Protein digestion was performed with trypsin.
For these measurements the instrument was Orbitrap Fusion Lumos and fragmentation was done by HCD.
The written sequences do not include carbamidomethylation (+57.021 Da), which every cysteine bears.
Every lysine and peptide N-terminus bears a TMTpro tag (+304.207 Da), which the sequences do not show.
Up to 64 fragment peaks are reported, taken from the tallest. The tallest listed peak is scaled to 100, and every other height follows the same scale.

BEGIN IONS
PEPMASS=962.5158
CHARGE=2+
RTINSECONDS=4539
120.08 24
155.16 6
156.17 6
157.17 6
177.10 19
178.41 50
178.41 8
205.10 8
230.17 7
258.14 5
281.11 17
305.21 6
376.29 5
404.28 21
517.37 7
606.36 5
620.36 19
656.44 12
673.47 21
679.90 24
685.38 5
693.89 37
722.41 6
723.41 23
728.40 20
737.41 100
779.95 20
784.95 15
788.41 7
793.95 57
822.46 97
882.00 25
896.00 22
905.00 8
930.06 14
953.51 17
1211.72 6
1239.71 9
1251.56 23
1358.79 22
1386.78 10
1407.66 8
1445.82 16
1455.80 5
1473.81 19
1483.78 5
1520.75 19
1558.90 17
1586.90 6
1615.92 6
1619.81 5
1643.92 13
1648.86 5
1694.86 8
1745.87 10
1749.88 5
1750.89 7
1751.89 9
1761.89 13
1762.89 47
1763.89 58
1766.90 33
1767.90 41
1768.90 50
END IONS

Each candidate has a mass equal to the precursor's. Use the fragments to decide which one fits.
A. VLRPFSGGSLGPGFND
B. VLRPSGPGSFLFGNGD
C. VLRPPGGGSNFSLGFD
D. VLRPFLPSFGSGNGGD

C, sequence VLRPPGGGSNFSLGFD. The matched b and y ions number 7 for A, 7 for B, 18 for C and 7 for D.

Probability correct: 0.99
Peak annotations: 737.41 (b12++), 822.46 (b14++), 793.95 (b13++), 693.89 (b11++), 120.08 (Imm-F), 1251.56 (y13+), 896.00 (b15++), 1358.79 (a11+), 673.47 (b3+), 404.28 (b1+), 728.40 (b12-H2O++), 177.10 (int. GF-CO), 1520.75 (y15+), 620.36 (b10++), 1473.81 (b12+), 953.51 (p-H2O++), 1558.90 (a13+), 281.11 (y2+), 1445.82 (a12+), 784.95 (b13-H2O++), 1643.92 (b14+), 656.44 (b3-NH3+), 1386.78 (b11+), 1239.71 (b10+), 1407.66 (y14+), 205.10 (int. GF), 517.37 (b2+), 305.21 (cleaved tag), 1586.90 (b13+), 1615.92 (a14+), 1211.72 (a10+), 1455.80 (b12-H2O+), 376.29 (a1+), 258.14 (int. SLG), 685.38 (b11-NH3++)